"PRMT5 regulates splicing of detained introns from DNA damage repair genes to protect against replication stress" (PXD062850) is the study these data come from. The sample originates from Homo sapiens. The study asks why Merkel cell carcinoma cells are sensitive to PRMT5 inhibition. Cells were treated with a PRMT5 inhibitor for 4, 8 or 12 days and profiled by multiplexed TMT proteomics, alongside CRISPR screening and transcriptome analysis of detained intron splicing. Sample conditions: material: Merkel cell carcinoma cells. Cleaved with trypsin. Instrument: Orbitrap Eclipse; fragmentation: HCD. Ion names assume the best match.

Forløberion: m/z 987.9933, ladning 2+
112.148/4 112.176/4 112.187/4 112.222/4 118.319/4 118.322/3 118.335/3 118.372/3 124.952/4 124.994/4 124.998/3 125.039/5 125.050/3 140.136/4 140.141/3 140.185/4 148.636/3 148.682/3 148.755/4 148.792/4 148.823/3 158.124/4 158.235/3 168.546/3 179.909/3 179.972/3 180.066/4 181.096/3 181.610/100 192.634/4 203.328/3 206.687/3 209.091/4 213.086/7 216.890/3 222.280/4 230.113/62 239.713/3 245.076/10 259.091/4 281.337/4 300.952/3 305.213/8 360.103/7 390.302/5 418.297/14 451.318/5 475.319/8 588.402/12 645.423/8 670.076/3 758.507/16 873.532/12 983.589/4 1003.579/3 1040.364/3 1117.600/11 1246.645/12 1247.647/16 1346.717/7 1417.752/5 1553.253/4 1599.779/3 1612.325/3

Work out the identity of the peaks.
* 230.113 = y2
* 758.507 = b5
* 1247.647 = b9 M+1
* 418.297 = b1
* 873.532 = b6
* 588.402 = b3
* 1246.645 = b9
* 1117.600 = b8
* 305.213 = intact tag
* 645.423 = b4
* 475.319 = b2
* 213.086 = y2-NH3
* 360.103 = DED internal
* 390.302 = a1

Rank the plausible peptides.
1. [+304.2071]-LGLGIDEDEVAAEEPN, probability 0.99

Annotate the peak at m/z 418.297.
The ion b1 accounts for m/z 418.297: the first residue (L), charge 1+.

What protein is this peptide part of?
Heat shock protein HSP 90-beta (HSP90AB1, P08238), residues 686 to 701.

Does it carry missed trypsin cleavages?
No missed cleavages.

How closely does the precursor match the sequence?
Referenced to the computed m/z of 987.9950, the error is -1.7 ppm.